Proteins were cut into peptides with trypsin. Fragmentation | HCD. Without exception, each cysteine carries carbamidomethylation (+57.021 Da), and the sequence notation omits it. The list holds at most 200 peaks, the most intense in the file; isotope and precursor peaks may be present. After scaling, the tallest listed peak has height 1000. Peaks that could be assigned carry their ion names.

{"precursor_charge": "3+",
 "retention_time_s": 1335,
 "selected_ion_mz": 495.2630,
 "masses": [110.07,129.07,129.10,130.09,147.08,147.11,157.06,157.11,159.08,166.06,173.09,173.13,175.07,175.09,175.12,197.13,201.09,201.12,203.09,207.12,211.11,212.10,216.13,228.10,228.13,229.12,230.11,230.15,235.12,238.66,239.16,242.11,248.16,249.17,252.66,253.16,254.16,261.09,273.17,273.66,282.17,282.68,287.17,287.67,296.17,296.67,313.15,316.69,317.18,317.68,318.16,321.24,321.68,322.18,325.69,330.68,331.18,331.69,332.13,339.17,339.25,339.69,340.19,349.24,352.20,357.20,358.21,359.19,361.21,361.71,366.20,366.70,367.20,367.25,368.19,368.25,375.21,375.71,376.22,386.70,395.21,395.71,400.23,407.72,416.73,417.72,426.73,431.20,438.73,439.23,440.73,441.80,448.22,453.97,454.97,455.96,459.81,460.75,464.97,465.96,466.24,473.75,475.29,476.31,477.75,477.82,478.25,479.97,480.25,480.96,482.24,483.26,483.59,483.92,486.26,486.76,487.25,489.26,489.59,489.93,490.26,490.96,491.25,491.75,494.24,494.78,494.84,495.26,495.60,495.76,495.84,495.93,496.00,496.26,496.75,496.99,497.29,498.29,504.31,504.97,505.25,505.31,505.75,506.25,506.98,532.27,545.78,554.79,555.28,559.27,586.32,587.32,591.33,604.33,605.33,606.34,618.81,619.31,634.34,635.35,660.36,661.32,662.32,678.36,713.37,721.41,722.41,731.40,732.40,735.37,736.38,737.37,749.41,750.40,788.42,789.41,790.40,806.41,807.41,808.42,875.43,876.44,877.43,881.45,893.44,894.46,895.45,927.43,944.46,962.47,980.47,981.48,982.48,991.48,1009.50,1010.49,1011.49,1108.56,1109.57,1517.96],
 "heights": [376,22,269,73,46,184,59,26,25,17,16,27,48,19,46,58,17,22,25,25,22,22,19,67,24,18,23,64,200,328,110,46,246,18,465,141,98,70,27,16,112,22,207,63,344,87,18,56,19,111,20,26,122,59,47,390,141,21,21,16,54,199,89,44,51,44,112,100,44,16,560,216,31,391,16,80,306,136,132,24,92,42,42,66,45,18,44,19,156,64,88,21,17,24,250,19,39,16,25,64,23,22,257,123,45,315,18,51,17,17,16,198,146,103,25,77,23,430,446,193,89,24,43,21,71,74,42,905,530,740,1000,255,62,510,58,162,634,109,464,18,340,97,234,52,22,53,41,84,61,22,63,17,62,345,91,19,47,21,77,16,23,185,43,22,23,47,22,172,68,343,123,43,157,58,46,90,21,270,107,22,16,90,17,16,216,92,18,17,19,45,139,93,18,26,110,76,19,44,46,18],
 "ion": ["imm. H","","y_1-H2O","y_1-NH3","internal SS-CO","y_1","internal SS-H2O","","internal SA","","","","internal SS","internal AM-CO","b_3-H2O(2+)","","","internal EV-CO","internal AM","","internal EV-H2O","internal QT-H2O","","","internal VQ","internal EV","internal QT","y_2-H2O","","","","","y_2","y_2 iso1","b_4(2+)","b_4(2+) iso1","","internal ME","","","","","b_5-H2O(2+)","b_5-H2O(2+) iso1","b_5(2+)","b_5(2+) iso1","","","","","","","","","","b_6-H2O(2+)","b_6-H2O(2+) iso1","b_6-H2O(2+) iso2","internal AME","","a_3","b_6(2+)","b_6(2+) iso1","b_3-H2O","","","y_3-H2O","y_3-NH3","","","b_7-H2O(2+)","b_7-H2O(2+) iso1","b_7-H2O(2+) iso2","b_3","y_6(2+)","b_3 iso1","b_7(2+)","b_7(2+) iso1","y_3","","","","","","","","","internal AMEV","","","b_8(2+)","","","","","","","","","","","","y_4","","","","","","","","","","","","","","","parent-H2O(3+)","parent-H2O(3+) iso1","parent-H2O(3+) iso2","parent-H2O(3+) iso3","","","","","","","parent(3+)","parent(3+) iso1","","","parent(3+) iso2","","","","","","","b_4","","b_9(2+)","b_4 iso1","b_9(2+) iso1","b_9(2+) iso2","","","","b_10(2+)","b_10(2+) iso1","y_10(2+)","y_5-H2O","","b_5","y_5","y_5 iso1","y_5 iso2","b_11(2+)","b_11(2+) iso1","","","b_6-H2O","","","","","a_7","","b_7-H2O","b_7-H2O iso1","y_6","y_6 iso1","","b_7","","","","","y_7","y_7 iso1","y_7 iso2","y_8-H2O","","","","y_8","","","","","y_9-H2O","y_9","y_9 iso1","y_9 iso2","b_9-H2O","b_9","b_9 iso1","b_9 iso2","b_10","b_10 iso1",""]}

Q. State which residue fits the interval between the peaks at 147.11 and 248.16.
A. The spacing of 101.05 matches threonine (T), whose residue mass is 101.05.

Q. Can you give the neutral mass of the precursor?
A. 1482.767 Da, which is the difference m/z − 1.00728 multiplied by 3.

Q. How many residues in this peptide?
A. Length: 13 residues.

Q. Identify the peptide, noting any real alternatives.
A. RPLHSSAMEVQTK
ID confidence: 99%

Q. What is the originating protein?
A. Transcription factor 4 (TCF4, P15884), residues 159 to 171.

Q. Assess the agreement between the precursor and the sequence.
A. The calculated m/z equals 495.2610; accordingly, the error equals +4.0 ppm.

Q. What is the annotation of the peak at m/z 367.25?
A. Assignment for m/z 367.25: b_3, i.e. the first 3 residues (RPL), charge 1+.

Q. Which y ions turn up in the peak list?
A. y1, y2, y3, y4, y5, y6, y7, y8, y9 and y10.